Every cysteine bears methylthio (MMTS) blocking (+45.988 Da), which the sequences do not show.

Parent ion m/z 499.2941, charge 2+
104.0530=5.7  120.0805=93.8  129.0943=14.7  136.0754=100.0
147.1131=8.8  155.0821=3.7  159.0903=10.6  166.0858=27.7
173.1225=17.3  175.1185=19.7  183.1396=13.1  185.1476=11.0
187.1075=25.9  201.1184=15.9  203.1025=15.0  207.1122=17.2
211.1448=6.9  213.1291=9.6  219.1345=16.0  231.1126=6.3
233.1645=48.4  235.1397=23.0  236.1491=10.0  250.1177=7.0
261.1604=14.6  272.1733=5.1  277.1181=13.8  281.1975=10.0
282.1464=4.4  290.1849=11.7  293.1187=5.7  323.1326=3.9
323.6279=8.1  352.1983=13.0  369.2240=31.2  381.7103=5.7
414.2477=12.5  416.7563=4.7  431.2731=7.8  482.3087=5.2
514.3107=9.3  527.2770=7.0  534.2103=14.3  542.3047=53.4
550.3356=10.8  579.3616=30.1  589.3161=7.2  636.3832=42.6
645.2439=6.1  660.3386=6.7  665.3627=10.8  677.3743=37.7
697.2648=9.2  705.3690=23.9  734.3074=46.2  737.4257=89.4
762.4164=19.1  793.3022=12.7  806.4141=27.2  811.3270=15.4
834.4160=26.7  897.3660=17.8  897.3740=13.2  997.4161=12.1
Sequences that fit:
1) FLTGPLPPR (0.99)
Modifications: none
Chemical formula: C48H76N12O11
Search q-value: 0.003
From protein: Zona pellucida sperm-binding protein 3 (EOD39_13612, A0A444UIA7)
Peptide ends: one end was not made by the enzyme
Order not fixed by the main ion series: F1-L2
Identified fragments: 120.0805 [imm F]; 737.4257 [y(7)+]; 233.1645 [a(2)+]; 636.3832 [y(6)+]; 369.2240 [y(3)+]; 579.3616 [y(5)+]; 175.1185 [y(1)+]; 261.1604 [b(2)+]; 352.1983 [y(3)-NH3+]; 290.1849 [y(5)++]; 482.3087 [y(4)+]; 272.1733 [y(2)+]; 416.7563 [y(8)-H2O++]

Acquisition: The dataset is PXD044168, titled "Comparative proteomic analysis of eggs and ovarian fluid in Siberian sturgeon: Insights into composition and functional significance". Sampled organism(s): Acipenser baerii. Digestion protease: trypsin. The instrument in this experiment was Orbitrap Exploris 480.